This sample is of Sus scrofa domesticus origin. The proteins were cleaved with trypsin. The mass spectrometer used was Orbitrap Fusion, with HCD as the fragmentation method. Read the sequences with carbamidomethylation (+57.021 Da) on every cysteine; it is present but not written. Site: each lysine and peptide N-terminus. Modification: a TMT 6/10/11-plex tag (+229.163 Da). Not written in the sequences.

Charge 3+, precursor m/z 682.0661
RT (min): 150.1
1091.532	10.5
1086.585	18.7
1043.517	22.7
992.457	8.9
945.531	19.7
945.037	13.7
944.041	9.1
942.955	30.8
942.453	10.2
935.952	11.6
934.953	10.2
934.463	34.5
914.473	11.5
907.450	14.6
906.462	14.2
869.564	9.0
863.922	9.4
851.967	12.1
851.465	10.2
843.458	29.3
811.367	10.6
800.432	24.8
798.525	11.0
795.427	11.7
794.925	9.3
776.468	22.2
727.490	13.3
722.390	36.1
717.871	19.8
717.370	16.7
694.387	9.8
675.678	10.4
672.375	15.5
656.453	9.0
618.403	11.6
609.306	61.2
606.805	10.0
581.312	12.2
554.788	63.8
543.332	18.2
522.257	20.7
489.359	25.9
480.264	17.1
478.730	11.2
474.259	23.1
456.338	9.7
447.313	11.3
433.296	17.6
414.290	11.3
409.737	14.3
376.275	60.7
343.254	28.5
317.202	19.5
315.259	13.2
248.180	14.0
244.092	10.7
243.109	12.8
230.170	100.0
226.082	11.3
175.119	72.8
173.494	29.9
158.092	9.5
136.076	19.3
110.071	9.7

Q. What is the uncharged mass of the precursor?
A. It comes to 2043.176 Da, via (m/z − 1.00728) × 3.

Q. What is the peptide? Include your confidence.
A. LISLAAALDENRDGK
Estimated probability: 99%

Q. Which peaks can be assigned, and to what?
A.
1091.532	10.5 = unassigned
1086.585	18.7 = unassigned
1043.517	22.7 = unassigned
992.457	8.9 = unassigned
945.531	19.7 = unassigned
945.037	13.7 = unassigned
944.041	9.1 = unassigned
942.955	30.8 = unassigned
942.453	10.2 = unassigned
935.952	11.6 = unassigned
934.953	10.2 = unassigned
934.463	34.5 = unassigned
914.473	11.5 = unassigned
907.450	14.6 = unassigned
906.462	14.2 = unassigned
869.564	9.0 = b7
863.922	9.4 = unassigned
851.967	12.1 = y14²⁺ iso1
851.465	10.2 = y14²⁺
843.458	29.3 = unassigned
811.367	10.6 = unassigned
800.432	24.8 = unassigned
798.525	11.0 = b6
795.427	11.7 = y13²⁺ iso1
794.925	9.3 = y13²⁺
776.468	22.2 = unassigned
727.490	13.3 = b5
722.390	36.1 = unassigned
717.871	19.8 = unassigned
717.370	16.7 = unassigned
694.387	9.8 = unassigned
675.678	10.4 = unassigned
672.375	15.5 = unassigned
656.453	9.0 = b4
618.403	11.6 = unassigned
609.306	61.2 = unassigned
606.805	10.0 = unassigned
581.312	12.2 = unassigned
554.788	63.8 = unassigned
543.332	18.2 = unassigned
522.257	20.7 = unassigned
489.359	25.9 = unassigned
480.264	17.1 = unassigned
478.730	11.2 = unassigned
474.259	23.1 = y6²⁺
456.338	9.7 = b2
447.313	11.3 = unassigned
433.296	17.6 = y2
414.290	11.3 = unassigned
409.737	14.3 = y5²⁺
376.275	60.7 = y1
343.254	28.5 = b1
317.202	19.5 = unassigned
315.259	13.2 = a1
248.180	14.0 = unassigned
244.092	10.7 = unassigned
243.109	12.8 = unassigned
230.170	100.0 = intact tag
226.082	11.3 = unassigned
175.119	72.8 = unassigned
173.494	29.9 = unassigned
158.092	9.5 = unassigned
136.076	19.3 = unassigned
110.071	9.7 = unassigned

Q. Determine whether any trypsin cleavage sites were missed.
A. 1, on the C-terminal side of R12.